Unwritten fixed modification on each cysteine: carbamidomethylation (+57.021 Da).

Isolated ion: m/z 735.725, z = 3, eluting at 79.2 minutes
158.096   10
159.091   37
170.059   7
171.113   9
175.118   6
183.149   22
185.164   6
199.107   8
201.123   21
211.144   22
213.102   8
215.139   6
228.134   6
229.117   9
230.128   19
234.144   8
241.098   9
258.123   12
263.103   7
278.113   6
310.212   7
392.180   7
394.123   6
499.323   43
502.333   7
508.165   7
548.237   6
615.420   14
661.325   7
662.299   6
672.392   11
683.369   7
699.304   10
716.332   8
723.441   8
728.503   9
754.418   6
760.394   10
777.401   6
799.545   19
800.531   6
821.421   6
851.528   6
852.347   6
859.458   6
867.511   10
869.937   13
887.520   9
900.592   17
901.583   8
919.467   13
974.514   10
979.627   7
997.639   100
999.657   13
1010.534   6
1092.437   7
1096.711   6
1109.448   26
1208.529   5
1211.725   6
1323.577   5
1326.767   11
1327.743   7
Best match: WAGSSLNYDDVPTAILNLKK
Assignment confidence: firm, 99%
Monoisotopic mass: 2204.1477 Da
Share of listed intensity explained: 58%
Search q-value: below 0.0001
Precursor neutral mass: 2204.153 Da
Identified fragments:
- 997.639: y9
- 499.323: y9++
- 159.091: immonium W
- 1109.448: b10
- 201.123: internal SL
- 799.545: y7
- 230.128: a2
- 900.592: y8
- 615.420: y5
- 258.123: b2
- 1326.767: y12
- 974.514: y18++
- 699.304: b7-NH3
- 171.113: internal PT-CO
- 728.503: y6
- 199.107: internal PT
- 716.332: b7
- 979.627: y9-H2O
- 502.333: y4
- 508.165: internal NYDD
- 1092.437: b10-NH3
- 394.123: internal YDD
- 1211.725: y11
- 228.134: internal LN
- 1096.711: y10
- 278.113: internal NY
- 1208.529: b11

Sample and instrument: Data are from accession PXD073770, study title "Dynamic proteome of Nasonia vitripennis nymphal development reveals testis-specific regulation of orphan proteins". Species of origin: Nasonia vitripennis. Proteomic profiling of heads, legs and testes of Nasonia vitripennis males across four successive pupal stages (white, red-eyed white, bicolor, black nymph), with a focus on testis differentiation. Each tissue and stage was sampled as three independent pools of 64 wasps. Peptides were produced with trypsin as the protease. What were the spectra measured on? Q Exactive HF.